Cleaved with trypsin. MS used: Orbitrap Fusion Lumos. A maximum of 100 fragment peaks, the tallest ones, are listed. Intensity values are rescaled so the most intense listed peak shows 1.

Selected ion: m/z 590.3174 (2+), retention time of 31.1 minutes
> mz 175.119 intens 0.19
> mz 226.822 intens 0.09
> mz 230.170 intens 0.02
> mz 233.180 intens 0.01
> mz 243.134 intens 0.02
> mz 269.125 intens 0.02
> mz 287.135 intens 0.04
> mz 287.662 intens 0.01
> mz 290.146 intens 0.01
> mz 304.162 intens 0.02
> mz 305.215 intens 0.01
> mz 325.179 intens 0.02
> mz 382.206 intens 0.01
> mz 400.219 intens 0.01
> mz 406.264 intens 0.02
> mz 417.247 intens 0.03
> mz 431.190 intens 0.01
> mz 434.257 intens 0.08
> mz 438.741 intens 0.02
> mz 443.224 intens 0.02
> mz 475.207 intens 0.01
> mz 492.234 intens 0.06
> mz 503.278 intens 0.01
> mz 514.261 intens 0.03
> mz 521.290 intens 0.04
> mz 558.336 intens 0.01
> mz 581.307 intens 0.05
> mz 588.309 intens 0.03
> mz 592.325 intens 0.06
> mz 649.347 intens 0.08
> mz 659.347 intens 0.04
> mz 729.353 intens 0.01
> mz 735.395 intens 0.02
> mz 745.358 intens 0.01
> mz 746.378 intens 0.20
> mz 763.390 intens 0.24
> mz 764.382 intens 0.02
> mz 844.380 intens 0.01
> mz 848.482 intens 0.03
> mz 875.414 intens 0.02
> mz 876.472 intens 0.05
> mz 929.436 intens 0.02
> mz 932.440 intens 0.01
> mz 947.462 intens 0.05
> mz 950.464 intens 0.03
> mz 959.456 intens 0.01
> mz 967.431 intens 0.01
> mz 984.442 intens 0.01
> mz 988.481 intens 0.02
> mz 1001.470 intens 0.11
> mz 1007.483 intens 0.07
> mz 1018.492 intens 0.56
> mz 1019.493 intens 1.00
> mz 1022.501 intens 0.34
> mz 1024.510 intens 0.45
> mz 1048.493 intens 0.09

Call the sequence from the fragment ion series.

The precursor at m/z 590.3174 with charge 2+ has a neutral mass of 1178.620 Da.

y fragments, read from the C-terminus, starting with one water and one proton (19.018):
y1 175.119: +156.101 = R
y2 304.162: +129.043 = E
y3 417.247: +113.085 = L/I
y5 588.309: +171.062 = a gap consistent with G + N
y6 659.347: +71.038 = A
y7 746.378: +87.031 = S
From: last y ion; to: whole peptide (MH+); difference: 433.25 = E with the terminal +304.21

The b-ion series, read from the N-terminus, with a start of 1.007 (one proton):
b1 434.257: +433.250 = E with the terminal +304.21
b2 521.290: +87.033 = S
b3 592.325: +71.035 = A
b4 649.347: +57.022 = G
b5 763.390: +114.043 = N
b6 876.472: +113.082 = L/I
What remains between the final b ion and the whole peptide (MH+, less water)? 285.14 = a gap consistent with E + R, or V + W

The peptide matched here is [+304.2071]-ESAGNLER; its mass is calculated as 1178.622 Da. Telling L from I takes more than these masses.

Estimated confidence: 99%
Fragment assignments: b5 = 763.390; y7 = 746.378; y1 = 175.119; b1 = 434.257; b4 = 649.347; b3 = 592.325; precursor-H2O^2 = 581.307; b6 = 876.472; b2 = 521.290; y6 = 659.347; y2-NH3 = 287.135; y4-NH3 = 514.261; y5 = 588.309; a6 = 848.482; y3 = 417.247; y2 = 304.162; a5 = 735.395; a1 = 406.264; b7-NH3 = 988.481; y7-NH3 = 729.353; y3-NH3 = 400.219; whole tag = 305.215; b2-H2O = 503.278